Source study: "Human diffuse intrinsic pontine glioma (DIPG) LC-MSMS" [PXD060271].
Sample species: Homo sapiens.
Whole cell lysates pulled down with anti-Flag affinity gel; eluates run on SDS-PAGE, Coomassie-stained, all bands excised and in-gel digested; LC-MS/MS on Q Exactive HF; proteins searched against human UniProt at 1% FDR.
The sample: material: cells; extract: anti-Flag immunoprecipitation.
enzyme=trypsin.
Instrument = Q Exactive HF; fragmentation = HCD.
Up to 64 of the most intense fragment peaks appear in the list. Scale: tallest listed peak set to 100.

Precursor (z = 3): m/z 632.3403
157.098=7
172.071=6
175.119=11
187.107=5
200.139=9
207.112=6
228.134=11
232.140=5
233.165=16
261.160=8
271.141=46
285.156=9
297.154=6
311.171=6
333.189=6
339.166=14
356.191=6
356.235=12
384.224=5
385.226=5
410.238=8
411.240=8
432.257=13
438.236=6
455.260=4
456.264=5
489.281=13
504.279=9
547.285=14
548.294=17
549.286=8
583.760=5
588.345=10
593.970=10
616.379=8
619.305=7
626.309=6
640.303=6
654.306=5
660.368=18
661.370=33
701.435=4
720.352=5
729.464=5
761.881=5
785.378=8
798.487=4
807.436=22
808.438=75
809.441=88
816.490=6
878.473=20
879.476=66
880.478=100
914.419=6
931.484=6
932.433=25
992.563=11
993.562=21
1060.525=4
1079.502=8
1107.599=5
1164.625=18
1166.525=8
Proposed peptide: KLFIGGLSFET[-18.0106]TDESLR, speculative
Precursor neutral mass: 1893.999 Da
What each peak is:
175.119	y1+
356.235	b7-H2O++
504.279	y4+
583.760	y10++
616.379	b6+
619.305	y5+
640.303	y11++
720.352	y6+
729.464	b7+
785.378	y7-H2O+
798.487	b8-H2O+
816.490	b8+
914.419	y8-H2O+
932.433	y8+
1079.502	y9+
1166.525	y10+